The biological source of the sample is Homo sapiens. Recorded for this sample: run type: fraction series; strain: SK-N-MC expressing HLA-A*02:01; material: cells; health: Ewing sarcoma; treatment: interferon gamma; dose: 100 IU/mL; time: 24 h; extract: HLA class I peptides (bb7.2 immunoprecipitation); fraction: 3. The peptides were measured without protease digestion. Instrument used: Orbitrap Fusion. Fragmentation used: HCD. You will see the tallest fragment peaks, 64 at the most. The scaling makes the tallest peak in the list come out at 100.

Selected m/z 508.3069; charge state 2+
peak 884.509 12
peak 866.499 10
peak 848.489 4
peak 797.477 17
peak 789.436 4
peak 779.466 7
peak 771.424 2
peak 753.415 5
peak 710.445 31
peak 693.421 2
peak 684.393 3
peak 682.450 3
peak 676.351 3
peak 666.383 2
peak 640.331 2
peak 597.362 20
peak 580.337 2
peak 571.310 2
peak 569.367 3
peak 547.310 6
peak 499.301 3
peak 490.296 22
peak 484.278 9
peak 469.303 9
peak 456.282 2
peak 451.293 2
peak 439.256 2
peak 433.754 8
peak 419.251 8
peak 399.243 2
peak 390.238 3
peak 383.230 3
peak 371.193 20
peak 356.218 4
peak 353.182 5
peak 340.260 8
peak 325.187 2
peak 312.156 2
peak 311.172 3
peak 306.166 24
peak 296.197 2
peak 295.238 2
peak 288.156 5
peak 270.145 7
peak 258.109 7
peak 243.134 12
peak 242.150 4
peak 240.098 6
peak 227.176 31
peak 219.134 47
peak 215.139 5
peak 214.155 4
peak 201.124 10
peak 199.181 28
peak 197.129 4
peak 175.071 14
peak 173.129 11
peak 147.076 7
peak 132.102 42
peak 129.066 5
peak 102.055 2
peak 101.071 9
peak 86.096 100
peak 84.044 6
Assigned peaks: 84.044 Imm-E-H2O; 86.096 Imm-L/I; 101.071 Imm-Q; 102.055 Imm-E; 132.102 y1; 147.076 int SS-CO; 175.071 int SS; 199.181 a2; 201.124 y2-H2O; 214.155 int QI-CO; 215.139 int LE-CO; 219.134 y2; 227.176 b2; 240.098 int EQ-H2O; 242.150 int QI; 243.134 int LE; 258.109 int EQ; 288.156 y3-H2O; 306.166 y3; 340.260 b3; 353.182 int LEQ-H2O; 356.218 int LLE; 371.193 int LEQ; 419.251 y4; 451.293 b4-H2O; 469.303 b4; 484.278 int LLEQ; 499.301 precursor-H2O++; 547.310 y5; 569.367 a5; 580.337 b5-NH3; 597.362 b5; 676.351 y6; 682.450 a6; 693.421 b6-NH3; 710.445 b6; 771.424 y7-H2O; 779.466 b7-H2O; 789.436 y7; 797.477 b7; 866.499 b8-H2O; 884.509 b8
Shortlist:
1. LLLEQISSL: high, 95%
Modifications: none
Theoretical neutral mass: 1014.5961 Da
Precursor mass error: +3.1 ppm
Explained intensity: 85%
Cleavages seen: 7 of 8
Source protein: Mdm2-binding protein (MTBP, Q96DY7)
Location: 338-346
Protein's organism: Homo sapiens
Measured neutral mass: 1014.599 Da
Residues the ladder does not order: none